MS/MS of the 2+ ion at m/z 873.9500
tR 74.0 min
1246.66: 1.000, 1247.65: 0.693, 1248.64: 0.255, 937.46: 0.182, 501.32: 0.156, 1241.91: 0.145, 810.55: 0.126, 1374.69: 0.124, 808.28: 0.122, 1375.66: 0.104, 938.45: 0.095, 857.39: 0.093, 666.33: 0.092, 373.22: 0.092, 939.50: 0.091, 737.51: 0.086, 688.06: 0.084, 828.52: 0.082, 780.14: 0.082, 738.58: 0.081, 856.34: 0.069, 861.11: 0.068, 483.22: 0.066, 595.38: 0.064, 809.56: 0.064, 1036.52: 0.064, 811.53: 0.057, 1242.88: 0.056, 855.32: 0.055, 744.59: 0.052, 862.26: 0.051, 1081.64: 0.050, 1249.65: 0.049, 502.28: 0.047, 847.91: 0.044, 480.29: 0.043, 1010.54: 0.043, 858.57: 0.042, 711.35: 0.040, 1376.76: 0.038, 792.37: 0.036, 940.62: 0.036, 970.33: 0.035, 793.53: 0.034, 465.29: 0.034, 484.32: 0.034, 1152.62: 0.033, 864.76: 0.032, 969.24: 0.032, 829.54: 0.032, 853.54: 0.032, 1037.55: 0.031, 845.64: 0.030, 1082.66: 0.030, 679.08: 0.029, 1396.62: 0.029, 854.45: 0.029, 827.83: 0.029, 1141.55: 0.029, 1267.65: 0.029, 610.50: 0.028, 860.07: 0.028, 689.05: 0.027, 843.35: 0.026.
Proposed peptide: STALQPLVEAAADEFGK, probability 0.99
PTMs: none
Formula: C77H123N19O27
Error: +1.1 ppm
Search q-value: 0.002
From protein: Phosphate-binding protein PstS 1 (pstS1, Q8E5K2)
Protein positions: 38-54
Measured neutral mass: 1745.885 Da
Cleavage: one end was not made by the enzyme
Fragment ions: 373.22 = b4, 480.29 = y4, 483.22 = b5-18, 501.32 = b5, 502.28 = b5 isotope, 595.38 = y5, 666.33 = y6, 688.06 = y13^2+, 711.35 = b7, 737.51 = y7, 744.59 = y14^2+, 780.14 = y15^2+, 808.28 = y8, 810.55 = b8, 811.53 = b8 isotope, 937.46 = y9, 938.45 = y9 isotope, 1010.54 = b10, 1036.52 = y10, 1037.55 = y10 isotope, 1081.64 = b11, 1082.66 = b11 isotope, 1152.62 = b12, 1246.66 = y12, 1247.65 = y12 isotope, 1267.65 = b13, 1374.69 = y13, 1375.66 = y13 isotope, 1396.62 = b14

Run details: The study's record names Streptococcus agalactiae FSL S3-026 and Streptococcus dysgalactiae subsp. equisimilis SK1249. Digested with trypsin. Low-resolution MS/MS; allow 0.5 m/z on fragment masses.